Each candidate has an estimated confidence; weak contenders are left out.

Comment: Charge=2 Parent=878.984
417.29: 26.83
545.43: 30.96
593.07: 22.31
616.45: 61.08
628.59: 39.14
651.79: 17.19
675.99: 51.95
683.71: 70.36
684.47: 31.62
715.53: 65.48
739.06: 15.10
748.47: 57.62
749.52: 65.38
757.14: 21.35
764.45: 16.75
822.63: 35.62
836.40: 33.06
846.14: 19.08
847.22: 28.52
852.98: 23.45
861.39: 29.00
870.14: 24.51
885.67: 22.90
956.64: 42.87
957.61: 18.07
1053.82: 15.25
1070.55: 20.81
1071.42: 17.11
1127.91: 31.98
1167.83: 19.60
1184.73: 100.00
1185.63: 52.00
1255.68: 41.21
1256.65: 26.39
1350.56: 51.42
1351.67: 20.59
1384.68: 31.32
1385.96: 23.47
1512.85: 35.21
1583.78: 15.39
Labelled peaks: 417.29 (y3), 545.43 (y4), 593.07 (y12++), 616.45 (y5), 628.59 (y13++), 715.53 (y6), 757.14 (y15++), 822.63 (y16++), 870.14 (p-H2O++), 885.67 (y8), 956.64 (y9), 957.61 (y9 M+1), 1070.55 (y10), 1071.42 (y10 M+1), 1184.73 (y12), 1185.63 (y12 M+1), 1255.68 (y13), 1256.65 (y13 M+1), 1384.68 (y14), 1512.85 (y15)
Peptide matches:
* LMQEAGGNAGLVAKIER, 99%
Mods: none
Calculated mass: 1755.9302 Da
Backbone bonds with an ion: 12 of 16
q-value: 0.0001
Precursor neutral mass: 1755.953 Da
Residues whose order the peaks leave open: G10-L11, I15-R17

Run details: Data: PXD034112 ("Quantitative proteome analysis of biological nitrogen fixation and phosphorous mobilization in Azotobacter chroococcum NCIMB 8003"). Sample conditions: organism: Azotobacter chroococcum; strain: NCIMB 8003; material: cells. The proteins had been digested by trypsin. Acquired on Orbitrap Fusion with CID. Fragments were measured at unit resolution, so match them within 0.5 m/z.